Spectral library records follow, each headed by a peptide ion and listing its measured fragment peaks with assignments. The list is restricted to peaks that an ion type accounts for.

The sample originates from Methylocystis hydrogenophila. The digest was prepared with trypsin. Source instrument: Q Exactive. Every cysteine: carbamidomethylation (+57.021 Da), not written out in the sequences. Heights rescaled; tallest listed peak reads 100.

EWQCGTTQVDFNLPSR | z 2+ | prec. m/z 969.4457
175.12 20 y1
288.13 17 a2
298.12 35 b2-H2O
316.13 13 b2
359.20 100 y3
426.18 30 b3-H2O
444.19 12 b3
472.29 28 y4
586.32 15 y5
733.40 32 y6
802.88 22 y14-H2O++
848.42 66 y7
947.49 51 y8
1058.53 11 y9-NH3
1075.55 35 y9
1176.60 59 y10
1277.65 25 y11
1334.67 69 y12
1477.69 14 y13-NH3
1494.70 60 y13
1605.75 12 y14-NH3
1622.76 12 y14
Confidence in the match: 99%

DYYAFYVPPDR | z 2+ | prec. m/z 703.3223
120.08 26 Imm-F
136.08 63 Imm-Y
175.12 40 y1
197.13 10 internal-VP
207.11 6 internal-YA-CO
235.11 12 internal-YA
251.10 48 a2
279.10 44 b2
382.18 8 internal-YAF
398.17 5 internal-YYA
442.16 35 b3
466.24 6 y4-H2O
467.23 14 y4-NH3
484.25 100 y4
513.20 18 b4
583.32 37 y5
660.27 7 b5
746.38 51 y6
893.45 57 y7
964.49 38 y8
1127.55 11 y9
Confidence in the match: 99%

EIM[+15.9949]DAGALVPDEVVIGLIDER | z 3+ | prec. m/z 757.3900
171.11 5 internal-IG
175.12 18 y1
199.18 11 internal-LI-CO
213.09 24 internal-PD
215.14 10 a2
227.17 9 internal-LI
304.16 45 y2
342.13 58 internal-PDE
372.16 9 b3-H2O
419.19 10 y3
441.20 34 b4-CH4SO
487.19 15 b4-H2O
532.27 15 y4
540.27 20 internal-PDEVV
558.22 9 b5-H2O
615.24 15 b6-H2O
645.36 20 y5
677.87 8 y12++
686.28 17 b7-H2O
702.38 100 y6
704.29 29 b7
799.37 10 b8-H2O
815.46 66 y7
914.53 48 y8
916.44 34 b9
1013.60 9 y9
1142.64 10 y10
1354.72 42 y12
Confidence in the match: 99%

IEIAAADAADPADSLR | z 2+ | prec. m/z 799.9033
157.13 5 internal-IA-CO
175.12 9 y1
185.13 12 internal-IA
214.12 4 internal-AAA
215.14 22 a2
243.13 76 b2
256.17 13 internal-IAA
258.11 5 internal-AAD
314.17 13 internal-EIA
327.20 5 internal-IAAA
329.15 7 internal-AAAD
356.22 21 b3
375.24 16 y3
385.21 24 internal-EIAA
427.26 11 b4
470.30 5 a5
498.29 7 b5
658.35 100 y6
684.36 5 b7
773.38 20 y7
844.42 24 y8
915.45 27 y9
1030.48 42 y10
1101.52 40 y11
1172.56 33 y12
1243.59 29 y13
1356.68 7 y14
Confidence in the match: 99%

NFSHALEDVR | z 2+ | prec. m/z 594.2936
86.10 38 Imm-L/I
87.06 5 a1
110.07 21 Imm-H
120.08 14 Imm-F
175.12 13 y1
209.10 4 internal-HA
225.10 8 internal-SH
234.12 28 a2
262.12 12 b2
274.19 100 y2
296.13 5 internal-SHA
420.22 14 y7++
463.74 13 y8++
486.21 5 b4
518.26 5 y4
537.27 5 y9++
557.25 9 b5
585.78 11 precursor-NH3++
631.34 13 y5
702.38 29 y6
839.44 18 y7
914.40 13 b8
926.47 25 y8
Confidence in the match: 99%